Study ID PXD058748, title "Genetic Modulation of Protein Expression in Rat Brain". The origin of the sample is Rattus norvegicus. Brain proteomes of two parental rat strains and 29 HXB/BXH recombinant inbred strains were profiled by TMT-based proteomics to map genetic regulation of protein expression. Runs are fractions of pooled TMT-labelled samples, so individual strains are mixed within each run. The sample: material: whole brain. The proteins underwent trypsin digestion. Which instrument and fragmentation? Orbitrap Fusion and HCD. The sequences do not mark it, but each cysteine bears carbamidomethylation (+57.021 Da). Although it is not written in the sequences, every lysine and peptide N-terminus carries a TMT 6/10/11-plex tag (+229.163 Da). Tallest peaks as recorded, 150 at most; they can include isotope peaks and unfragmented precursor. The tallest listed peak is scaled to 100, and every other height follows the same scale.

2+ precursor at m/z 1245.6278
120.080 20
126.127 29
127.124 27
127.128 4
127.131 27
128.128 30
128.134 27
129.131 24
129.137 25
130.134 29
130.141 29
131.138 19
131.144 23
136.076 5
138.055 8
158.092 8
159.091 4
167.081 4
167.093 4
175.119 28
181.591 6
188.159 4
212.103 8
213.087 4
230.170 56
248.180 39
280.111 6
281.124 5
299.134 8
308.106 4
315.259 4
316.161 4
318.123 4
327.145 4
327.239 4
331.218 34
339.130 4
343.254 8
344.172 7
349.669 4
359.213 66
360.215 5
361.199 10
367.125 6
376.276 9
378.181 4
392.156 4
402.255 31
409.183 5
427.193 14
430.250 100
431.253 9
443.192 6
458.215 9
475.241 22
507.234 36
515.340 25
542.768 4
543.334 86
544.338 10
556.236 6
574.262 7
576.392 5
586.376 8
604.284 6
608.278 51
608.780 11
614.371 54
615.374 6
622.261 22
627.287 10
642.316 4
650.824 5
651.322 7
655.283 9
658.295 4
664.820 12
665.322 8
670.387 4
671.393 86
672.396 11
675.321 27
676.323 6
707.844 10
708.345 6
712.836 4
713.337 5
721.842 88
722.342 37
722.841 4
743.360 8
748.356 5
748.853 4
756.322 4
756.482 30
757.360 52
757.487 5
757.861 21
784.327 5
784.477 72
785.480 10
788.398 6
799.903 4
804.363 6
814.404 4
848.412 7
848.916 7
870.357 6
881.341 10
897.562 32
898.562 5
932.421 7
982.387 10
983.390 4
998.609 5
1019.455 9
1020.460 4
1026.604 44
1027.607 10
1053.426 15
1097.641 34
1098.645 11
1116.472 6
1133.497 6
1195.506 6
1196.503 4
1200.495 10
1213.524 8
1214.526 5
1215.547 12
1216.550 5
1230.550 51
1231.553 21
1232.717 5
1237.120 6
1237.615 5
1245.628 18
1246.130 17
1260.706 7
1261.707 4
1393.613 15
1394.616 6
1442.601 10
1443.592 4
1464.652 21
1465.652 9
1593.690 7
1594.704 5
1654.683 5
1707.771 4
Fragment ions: 430.250 [b2] | 671.393 [b5] | 543.334 [b3] | 784.477 [b6] | 359.213 [b1] | 230.170 [tag ion] | 614.371 [b4] | 1230.550 [y10] | 1026.604 [b8] | 331.218 [a1] | 1097.641 [b9] | 897.562 [b7] | 402.255 [a2] | 756.482 [a6] | 128.128 [reporter] | 130.134 [reporter] | 126.127 [reporter] | 130.141 [reporter] | 175.119 [y1] | 675.321 [y5] | 128.134 [reporter] | 127.124 [reporter] | 127.131 [reporter] | 515.340 [a3] | 129.137 [reporter] | 129.131 [reporter] | 131.144 [reporter] | 475.241 [y3] | 1231.553 [y10 13C] | 1464.652 [y12] | 131.138 [reporter] | 1245.628 [precursor++] | 1246.130 [precursor++ 13C] | 1393.613 [y11] | 427.193 [internal PNSQ] | 1098.645 [b9 13C] | 672.396 [b5 13C] | 544.338 [b3 13C] | 785.480 [b6 13C] | 1027.607 [b8 13C] | 361.199 [y2] | 1465.652 [y12 13C] | 1019.455 [y8] | 431.253 [b2 13C] | 458.215 [y3-NH3] | 212.103 [internal PN] | 1213.524 [y10-NH3] | 586.376 [a4] | 158.092 [y1-NH3] | 299.134 [internal PNS] | 1260.706 [b10] | 1593.690 [y13] | 932.421 [y7] | 344.172 [y2-NH3] | 556.236 [internal PNSQE] | 1394.616 [y11 13C] | 804.363 [y6] | 676.323 [y5 13C] | 615.374 [b4 13C] | 1237.120 [precursor-NH3++] | 1133.497 [y9] | 604.284 [y4] | 1116.472 [y9-NH3] | 757.487 [a6 13C] | 898.562 [b7 13C] | 1594.704 [y13 13C] | 136.076 [Imm-Y] | 998.609 [a8] | 1232.717 [a10] | 1214.526 [y10-NH3 13C] | 281.124 [internal PNS-H2O] | 360.215 [b1 13C] | 1237.615 [precursor-NH3++ 13C] | 1020.460 [y8 13C] | 159.091 [Imm-W] | 1261.707 [b10 13C] | 658.295 [y5-NH3] | 127.128 [reporter]
Peptide: EALAGLLEAYPNSQEAENWR
Certainty: high, 99%
Alternative assignments: none in contention
Mods: only the fixed ones
Precursor mass error: +0.8 ppm
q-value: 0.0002
Taxon: Rattus norvegicus
Order not fixed by the main ion series: none